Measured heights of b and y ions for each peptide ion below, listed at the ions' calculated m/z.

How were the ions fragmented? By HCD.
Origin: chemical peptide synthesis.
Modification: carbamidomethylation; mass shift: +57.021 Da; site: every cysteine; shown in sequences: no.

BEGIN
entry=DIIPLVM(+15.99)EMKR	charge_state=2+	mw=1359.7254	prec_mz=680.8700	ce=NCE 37
Ion m/z | norm. int. (%) | label
175.119 | 29 | y(1)
229.118 | 100 | b(2)
303.214 | 4 | y(2)
342.202 | 6 | b(3)
355.670 | 2 | y(5)++
405.204 | 10 | y(6)++
434.254 | 12 | y(3)
461.746 | 10 | y(7)++
510.272 | 67 | y(8)++
563.297 | 13 | y(4)
566.815 | 4 | y(9)++
710.332 | 21 | y(5)
809.401 | 35 | y(6)
922.485 | 17 | y(7)
1019.538 | 65 | y(8)
END

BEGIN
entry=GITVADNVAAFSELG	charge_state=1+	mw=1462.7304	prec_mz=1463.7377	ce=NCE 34
Ion m/z | norm. int. (%) | label
171.113 | 36 | b(2)
272.160 | 100 | b(3)
371.229 | 29 | b(4)
442.266 | 46 | b(5)
671.336 | 82 | b(7)
770.404 | 96 | b(8)
841.441 | 31 | b(9)
END

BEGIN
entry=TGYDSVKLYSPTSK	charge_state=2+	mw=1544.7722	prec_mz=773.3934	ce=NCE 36
Ion m/z | norm. int. (%) | label
147.113 | 24 | y(1)
159.076 | 24 | b(2)
234.145 | 64 | y(2)
322.140 | 16 | b(3)
335.193 | 21 | y(3)
376.185 | 4 | b(7)++
432.245 | 100 | y(4)
437.167 | 28 | b(4)
462.263 | 6 | y(8)++
519.277 | 63 | y(5)
524.199 | 16 | b(5)
555.314 | 5 | y(10)++
612.827 | 7 | y(11)++
623.267 | 11 | b(6)
682.341 | 46 | y(6)
694.359 | 7 | y(12)++
722.870 | 8 | y(13)++
751.362 | 6 | b(7)
795.425 | 54 | y(7)
864.446 | 20 | b(8)
923.520 | 62 | y(8)
1022.588 | 13 | y(9)
1027.510 | 10 | b(9)
1109.620 | 17 | y(10)
1114.542 | 10 | b(10)
1224.647 | 15 | y(11)
1387.710 | 2 | y(12)
END

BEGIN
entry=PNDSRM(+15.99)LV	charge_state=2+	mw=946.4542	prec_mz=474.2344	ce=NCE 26
Ion m/z | norm. int. (%) | label
118.086 | 8 | y(1)
212.103 | 33 | b(2)
231.170 | 5 | y(2)
327.130 | 13 | b(3)
359.153 | 23 | b(6)++
378.206 | 1 | y(3)
415.695 | 52 | b(7)++
534.307 | 4 | y(4)
570.263 | 4 | b(5)
621.339 | 25 | y(5)
717.298 | 5 | b(6)
736.366 | 63 | y(6)
830.383 | 5 | b(7)
850.409 | 100 | y(7)
END

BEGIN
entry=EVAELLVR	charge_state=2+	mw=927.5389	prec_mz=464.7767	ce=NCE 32
Ion m/z | norm. int. (%) | label
175.119 | 25 | y(1)
229.118 | 11 | b(2)
274.187 | 18 | y(2)
300.155 | 2 | b(3)
387.271 | 38 | y(3)
500.355 | 66 | y(4)
629.398 | 40 | y(5)
700.435 | 100 | y(6)
799.504 | 3 | y(7)
END

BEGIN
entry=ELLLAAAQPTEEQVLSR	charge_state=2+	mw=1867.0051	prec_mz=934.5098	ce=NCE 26
Ion m/z | norm. int. (%) | label
175.119 | 1 | y(1)
243.134 | 10 | b(2)
262.151 | 4 | y(2)
356.218 | 19 | b(3)
375.235 | 4 | y(3)
469.302 | 7 | b(4)
474.303 | 2 | y(4)
529.777 | 1 | y(9)++
540.339 | 12 | b(5)
602.362 | 3 | y(5)
611.376 | 15 | b(6)
682.413 | 14 | b(7)
731.405 | 3 | y(6)
756.904 | 2 | y(14)++
810.472 | 8 | b(8)
860.447 | 1 | y(7)
961.495 | 2 | y(8)
1058.548 | 100 | y(9)
1186.606 | 29 | y(10)
1257.643 | 32 | y(11)
1328.680 | 31 | y(12)
1399.718 | 21 | y(13)
1512.802 | 5 | y(14)
END

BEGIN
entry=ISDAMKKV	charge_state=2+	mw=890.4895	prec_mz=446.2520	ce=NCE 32
Ion m/z | norm. int. (%) | label
118.086 | 5 | y(1)
201.123 | 21 | b(2)
246.181 | 21 | y(2)
288.681 | 4 | y(5)++
316.150 | 6 | b(3)
346.194 | 7 | y(6)++
374.276 | 23 | y(3)
387.187 | 4 | b(4)
389.710 | 25 | y(7)++
505.317 | 10 | y(4)
518.228 | 2 | b(5)
576.354 | 24 | y(5)
691.381 | 36 | y(6)
774.418 | 3 | b(7)
778.413 | 100 | y(7)
END